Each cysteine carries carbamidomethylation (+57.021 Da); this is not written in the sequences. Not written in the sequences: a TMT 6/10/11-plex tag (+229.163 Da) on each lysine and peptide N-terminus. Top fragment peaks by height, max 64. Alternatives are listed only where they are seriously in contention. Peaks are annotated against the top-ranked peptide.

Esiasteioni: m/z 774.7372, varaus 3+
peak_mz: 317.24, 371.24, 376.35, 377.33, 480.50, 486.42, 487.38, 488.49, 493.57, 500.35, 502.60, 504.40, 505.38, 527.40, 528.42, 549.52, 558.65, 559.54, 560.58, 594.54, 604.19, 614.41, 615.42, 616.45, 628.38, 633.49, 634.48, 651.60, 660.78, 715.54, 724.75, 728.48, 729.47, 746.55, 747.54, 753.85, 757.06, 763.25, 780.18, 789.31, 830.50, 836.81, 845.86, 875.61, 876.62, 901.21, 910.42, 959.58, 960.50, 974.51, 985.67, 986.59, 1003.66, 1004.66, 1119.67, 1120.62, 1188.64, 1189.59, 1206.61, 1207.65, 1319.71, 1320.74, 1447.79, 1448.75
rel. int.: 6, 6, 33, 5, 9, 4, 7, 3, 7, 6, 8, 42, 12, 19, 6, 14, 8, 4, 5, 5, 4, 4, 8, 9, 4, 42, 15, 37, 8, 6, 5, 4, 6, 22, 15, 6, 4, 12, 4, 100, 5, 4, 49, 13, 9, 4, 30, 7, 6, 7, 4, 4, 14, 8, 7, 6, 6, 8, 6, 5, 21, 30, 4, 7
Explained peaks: 789.31 is b12^2 | 845.86 is b13^2 | 633.49 is y3 | 504.40 is y2 | 651.60 is b10-H2O^2 | 376.35 is y1 | 910.42 is b14^2 | 746.55 is y4 | 1319.71 is b10 | 527.40 is b3 | 634.48 is y3 13C | 1003.66 is y6 | 875.61 is y5 | 505.38 is y2 13C | 616.45 is y3-NH3 | 480.50 is b7^2 | 876.62 is y5 13C | 1004.66 is y6 13C | 502.60 is y6^2 | 615.42 is y3-H2O | 487.38 is y2-NH3 | 1119.67 is b8 | 959.58 is b7 | 1188.64 is b9-H2O | 1206.61 is b9 | 528.42 is b3 13C | 715.54 is b5 | 317.24 is b1 | 729.47 is y4-NH3 | 560.58 is b8^2 | 377.33 is y1 13C | 1207.65 is b9 13C | 830.50 is b6 | 614.41 is b4 | 986.59 is y6-NH3 | 985.67 is y6-H2O | 486.42 is y2-H2O | 728.48 is y4-H2O | 1447.79 is b11
Matches: {"SPISTDECSIQELEQK": "99%"}
Modifications: only the fixed ones
Chemical formula: C92[13C]8H166N22[15N]2O36S
Matched intensity: 76%
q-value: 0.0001
From protein: Leucine zipper putative tumor suppressor 1 (LZTS1, Q9Y250)
Position in protein: 254-269
Measured neutral mass: 2321.190 Da

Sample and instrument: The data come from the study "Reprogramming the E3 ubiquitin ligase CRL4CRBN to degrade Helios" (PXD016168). The sample is from Homo sapiens. Sample details: run type: fraction series; strain: Jurkat; material: cells; health: T-cell acute lymphoblastic leukemia cell line; time: 4 hours; tmt channels: vehicle (DMSO) x3, ALV1 1 µM, ALV2 1 µM; fraction: 12. Protein cleavage by trypsin. Tandem mass spectra were obtained on Orbitrap Fusion Lumos by means of CID fragmentation. Fragments were measured at unit resolution, so match them within 0.5 m/z.